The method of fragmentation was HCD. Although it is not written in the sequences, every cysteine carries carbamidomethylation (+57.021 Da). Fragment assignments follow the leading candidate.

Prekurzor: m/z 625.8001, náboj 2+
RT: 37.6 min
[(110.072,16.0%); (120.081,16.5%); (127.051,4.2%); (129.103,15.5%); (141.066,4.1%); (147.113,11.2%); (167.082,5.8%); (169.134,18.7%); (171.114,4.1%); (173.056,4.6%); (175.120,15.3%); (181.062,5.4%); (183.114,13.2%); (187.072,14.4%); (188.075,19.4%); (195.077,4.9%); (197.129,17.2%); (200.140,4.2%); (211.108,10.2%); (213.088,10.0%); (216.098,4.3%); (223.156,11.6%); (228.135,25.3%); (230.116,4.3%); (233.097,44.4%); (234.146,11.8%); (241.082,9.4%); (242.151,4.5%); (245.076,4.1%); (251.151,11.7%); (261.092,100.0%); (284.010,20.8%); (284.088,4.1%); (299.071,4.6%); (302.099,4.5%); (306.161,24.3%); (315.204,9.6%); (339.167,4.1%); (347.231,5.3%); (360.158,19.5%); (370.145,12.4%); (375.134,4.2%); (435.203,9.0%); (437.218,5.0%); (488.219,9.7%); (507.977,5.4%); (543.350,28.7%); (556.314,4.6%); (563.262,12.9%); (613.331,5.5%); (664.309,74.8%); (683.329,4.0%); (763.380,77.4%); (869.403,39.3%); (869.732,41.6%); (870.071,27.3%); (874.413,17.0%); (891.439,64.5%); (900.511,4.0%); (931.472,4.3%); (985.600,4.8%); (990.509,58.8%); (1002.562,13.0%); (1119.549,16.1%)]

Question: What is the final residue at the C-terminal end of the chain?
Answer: Residue: arginine (R).

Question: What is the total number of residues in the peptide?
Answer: A total of 10 residues.

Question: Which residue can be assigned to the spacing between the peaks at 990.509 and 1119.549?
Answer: Between the peaks lies a gap of 129.040, matching glutamate (E), for which the residue mass is 129.043.

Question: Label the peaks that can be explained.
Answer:
175.120: y1 +R
306.161: y2 +M
435.203: y3 +E
563.262: y4 +Q
664.309: y5 +T
763.380: y6 +V
891.439: y7 +Q
990.509: y8 +V
1119.549: y9 +E
261.092: b2 +ME
360.158: b3 +V
488.219: b4 +Q
874.413: y7-NH3
437.218: y7-H2O++
233.097: a2
200.140: int VQ-CO
228.135: int VQ
230.116: int TQ

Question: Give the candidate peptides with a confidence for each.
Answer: MEVQVTQEMR
Posterior probability: 99%
Alternative assignments: none found

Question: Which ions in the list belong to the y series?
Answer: y1, y2, y3, y4, y5, y6, y7, y8 and y9.

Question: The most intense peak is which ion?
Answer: The ion observed at m/z 261.092 is b2. It represents the first 2 residues (ME), charge 1+.

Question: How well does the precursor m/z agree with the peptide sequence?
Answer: theoretical_mz=625.7970; error=+4.9 ppm.